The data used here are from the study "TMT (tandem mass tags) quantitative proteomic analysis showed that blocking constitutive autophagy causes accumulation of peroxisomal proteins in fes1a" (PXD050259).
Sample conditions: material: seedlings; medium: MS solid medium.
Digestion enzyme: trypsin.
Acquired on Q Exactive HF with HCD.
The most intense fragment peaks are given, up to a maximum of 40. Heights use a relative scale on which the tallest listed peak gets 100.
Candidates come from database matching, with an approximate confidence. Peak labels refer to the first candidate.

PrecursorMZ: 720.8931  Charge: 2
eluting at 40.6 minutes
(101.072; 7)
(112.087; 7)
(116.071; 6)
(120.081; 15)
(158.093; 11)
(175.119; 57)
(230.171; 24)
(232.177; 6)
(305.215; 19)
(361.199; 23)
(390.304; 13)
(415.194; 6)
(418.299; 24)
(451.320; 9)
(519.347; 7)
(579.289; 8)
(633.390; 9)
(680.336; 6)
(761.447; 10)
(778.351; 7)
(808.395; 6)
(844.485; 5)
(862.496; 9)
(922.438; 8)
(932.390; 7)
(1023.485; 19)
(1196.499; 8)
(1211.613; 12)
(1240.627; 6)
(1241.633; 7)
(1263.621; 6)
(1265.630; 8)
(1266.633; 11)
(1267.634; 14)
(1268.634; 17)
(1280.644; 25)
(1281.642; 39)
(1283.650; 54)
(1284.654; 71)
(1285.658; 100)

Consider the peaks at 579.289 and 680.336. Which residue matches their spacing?
Observed 101.047, residue mass 101.048, matched to threonine (T).

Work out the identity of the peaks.
y(1) = 175.12; b(1) = 418.30; cleaved tag = 305.22; y(8) = 1023.49; imm(F) = 120.08; a(1) = 390.30; y(1)-NH3 = 158.09; b(4) = 761.45; b(5) = 862.50; b(3) = 633.39; y(4) = 579.29; y(7) = 922.44; imm(Q) = 101.07; imm(R-NH3) = 112.09; b(2) = 519.35; y(5) = 680.34; y(6) = 808.40; y(3)-NH3 = 415.19; b(5)-H2O = 844.49

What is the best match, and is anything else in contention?
[TMTpro]-LTNQTFQER
Confidence: very strong, 99%

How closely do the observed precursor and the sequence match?
Calc. m/z 720.8919, error +1.6 ppm.

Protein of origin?
ubiquitinyl hydrolase 1 (AT9943_LOCUS350, A0A7G2DRW9), residues 1356 to 1364; the same sequence is also encoded elsewhere (other genes: 2).

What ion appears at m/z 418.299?
At m/z 418.299: b(1), corresponding to the first residue (L), charge 1+.